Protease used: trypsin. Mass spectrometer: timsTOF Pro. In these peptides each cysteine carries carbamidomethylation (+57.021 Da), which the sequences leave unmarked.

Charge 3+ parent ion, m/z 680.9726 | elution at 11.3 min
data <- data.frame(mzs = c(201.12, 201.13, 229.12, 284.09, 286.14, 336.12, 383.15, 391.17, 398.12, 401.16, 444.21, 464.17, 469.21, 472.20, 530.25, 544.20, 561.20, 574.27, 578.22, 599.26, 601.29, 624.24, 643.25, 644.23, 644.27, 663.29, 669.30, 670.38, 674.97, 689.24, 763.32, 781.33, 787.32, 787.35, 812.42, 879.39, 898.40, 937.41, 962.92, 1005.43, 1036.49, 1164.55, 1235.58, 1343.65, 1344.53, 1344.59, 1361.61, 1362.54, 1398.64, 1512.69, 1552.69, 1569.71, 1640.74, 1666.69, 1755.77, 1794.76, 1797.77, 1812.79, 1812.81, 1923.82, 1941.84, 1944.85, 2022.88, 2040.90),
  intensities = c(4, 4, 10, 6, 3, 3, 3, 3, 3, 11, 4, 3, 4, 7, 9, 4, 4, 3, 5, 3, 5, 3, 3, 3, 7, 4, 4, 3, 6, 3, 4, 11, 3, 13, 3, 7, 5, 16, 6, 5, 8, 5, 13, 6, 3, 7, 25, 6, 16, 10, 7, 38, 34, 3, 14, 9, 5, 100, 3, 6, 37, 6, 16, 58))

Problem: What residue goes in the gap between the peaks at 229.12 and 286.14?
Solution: It works out to 57.02, which fits glycine (G) (residue mass 57.02).

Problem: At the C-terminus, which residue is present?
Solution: It is lysine (K).

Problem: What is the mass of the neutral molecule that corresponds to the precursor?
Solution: Applying (m/z − 1.00728) × 3 yields 2039.896 Da.

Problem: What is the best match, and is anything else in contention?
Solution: VEGDAGNYAQVGVHCYSSK
Match confidence: firm

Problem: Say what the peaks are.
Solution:
  644.27 y5
  781.33 y6
  391.17 y6^2
  937.41 y8
  469.21 y8^2
  1036.49 y9
  1164.55 y10
  1235.58 y11
  1398.64 y12
  1512.69 y13
  1569.71 y14
  1640.74 y15
  1755.77 y16
  1812.79 y17
  1941.84 y18
  229.12 b2
  286.14 b3
  401.16 b4
  472.20 b5
  1005.43 b10
  763.32 y6-18
  574.27 y10-17^2
  1552.69 y14-17
  1794.76 y17-18
  1923.82 y18-18
  962.92 y18-17^2
  383.15 b4-18
  201.12 a2
  444.21 a5
  674.97 prec-18^3
  2040.90 prec

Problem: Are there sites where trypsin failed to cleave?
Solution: None were missed.